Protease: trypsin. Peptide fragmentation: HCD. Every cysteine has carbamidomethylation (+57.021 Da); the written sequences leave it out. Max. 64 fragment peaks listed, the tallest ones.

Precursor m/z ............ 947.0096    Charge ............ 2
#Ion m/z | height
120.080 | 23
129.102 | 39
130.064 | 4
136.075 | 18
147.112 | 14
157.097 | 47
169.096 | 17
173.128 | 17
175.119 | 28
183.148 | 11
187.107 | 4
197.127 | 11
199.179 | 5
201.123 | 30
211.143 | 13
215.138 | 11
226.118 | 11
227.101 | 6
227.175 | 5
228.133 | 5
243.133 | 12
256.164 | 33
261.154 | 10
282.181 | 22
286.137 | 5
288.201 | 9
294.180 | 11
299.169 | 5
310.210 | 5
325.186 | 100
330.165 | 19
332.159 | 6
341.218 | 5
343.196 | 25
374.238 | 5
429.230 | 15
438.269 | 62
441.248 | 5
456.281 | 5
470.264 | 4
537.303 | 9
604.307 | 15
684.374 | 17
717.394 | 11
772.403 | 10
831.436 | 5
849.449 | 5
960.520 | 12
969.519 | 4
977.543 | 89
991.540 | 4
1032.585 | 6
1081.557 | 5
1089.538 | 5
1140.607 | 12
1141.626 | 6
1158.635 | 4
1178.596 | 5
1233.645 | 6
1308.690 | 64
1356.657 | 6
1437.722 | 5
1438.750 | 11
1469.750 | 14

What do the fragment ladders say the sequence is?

Precursor m/z 947.0096, charge 2+, neutral mass 1892.005 Da.

Take water plus a proton (19.018) as the start and read the y series from the C-terminus:
y1 147.112: +128.094 = K
y2 261.154: +114.042 = N
y3 374.238: +113.084 = L/I
y4 537.303: +163.065 = Y
y5 684.374: +147.071 = F
y 977.543: +293.169 = a gap that could be H + R
y 1140.607: +163.064 = Y
y 1308.690: +168.083 = a gap that could be A + P
y 1437.722: +129.032 = E
From: last y ion; to: whole peptide (MH+); difference: 455.29 = a gap that this step does not resolve

We read the b series from the N-terminus, starting from a proton (1.007):
b 157.097: +156.090 = a gap that could be R, or G + V
b 256.164: +99.067 = V
b 343.196: +87.032 = S
b 456.281: +113.085 = L/I

That gives [156.090]VSLE[168.083]Y[293.169]FYLNK; these steps do not settle the rest. Any L could be I.

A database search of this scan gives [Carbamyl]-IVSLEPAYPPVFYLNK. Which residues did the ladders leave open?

The gap of 156.090 is [Carbamyl]-I, calculated 156.090.
The gap of 168.083 is PA, calculated 168.090.
The gap of 293.169 is PPV, calculated 293.174.
The peptide's calculated mass is 1892.008 Da.

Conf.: firm, 99%
Annotated peaks:
325.186: b3-H2O
977.543: y8
1308.690: y11
438.269: b4-H2O
157.097: b1
129.102: a1
256.164: b2
201.123: int(SL)
343.196: b3
120.080: F immonium
330.165: int(SLE)
136.075: Y immonium
169.096: int(PA)
173.128: int(SL-CO)
684.374: y5
604.307: int(PPVFY)
429.230: int(VSLE)
147.112: y1
1140.607: y9
243.133: int(LE)
960.520: y8-NH3
197.127: int(PV)
215.138: int(LE-CO)
717.394: int(PPVFYL)
294.180: int(PPV)
261.154: y2
537.303: y4
227.101: int(EP)
332.159: int(PAY)
456.281: b4
228.133: int(LN)
1437.722: y12
374.238: y3
441.248: int(PPVF)
187.107: int(VS)